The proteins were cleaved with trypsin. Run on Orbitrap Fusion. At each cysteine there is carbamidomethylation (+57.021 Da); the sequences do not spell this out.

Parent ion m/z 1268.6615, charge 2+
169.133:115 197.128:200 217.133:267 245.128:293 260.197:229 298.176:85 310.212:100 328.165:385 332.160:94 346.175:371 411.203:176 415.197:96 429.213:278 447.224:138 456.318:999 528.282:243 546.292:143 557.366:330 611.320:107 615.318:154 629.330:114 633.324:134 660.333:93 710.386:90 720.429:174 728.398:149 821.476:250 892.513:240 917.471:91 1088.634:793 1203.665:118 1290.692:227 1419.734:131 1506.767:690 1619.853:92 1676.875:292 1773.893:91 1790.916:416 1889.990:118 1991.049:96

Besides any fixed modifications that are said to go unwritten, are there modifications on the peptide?
No modification to report.

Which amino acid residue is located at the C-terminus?
The residue is lysine (K).

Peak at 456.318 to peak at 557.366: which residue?
With a residue mass of 101.048, threonine (T) matches the gap of 101.048.

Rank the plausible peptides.
LSPFTTVNGISESDPVATYTPVIK
Certainty: 0.99

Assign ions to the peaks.
260.197 is y2, 456.318 is y4, 557.366 is y5, 720.429 is y6, 821.476 is y7, 892.513 is y8, 1088.634 is y10, 1203.665 is y11, 1290.692 is y12, 1419.734 is y13, 1506.767 is y14, 1619.853 is y15, 1676.875 is y16, 1790.916 is y17, 1889.990 is y18, 1991.049 is y19, 298.176 is b3, 546.292 is b5, 917.471 is b9, 1773.893 is y17-NH3, 528.282 is b5-H2O, 629.330 is b6-H2O, 728.398 is b7-H2O, 169.133 is internal PV-CO, 197.128 is internal PV, 217.133 is internal PF-CO, 245.128 is internal PF, 310.212 is internal PVI, 328.165 is internal PFT-H2O, 332.160 is internal SPF, 346.175 is internal PFT, 447.224 is internal PFTT, 633.324 is internal PVATYT, 660.333 is internal PFTTVN

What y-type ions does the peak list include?
y2, y4, y5, y6, y7, y8, y10, y11, y12, y13, y14, y15, y16, y17, y18 and y19.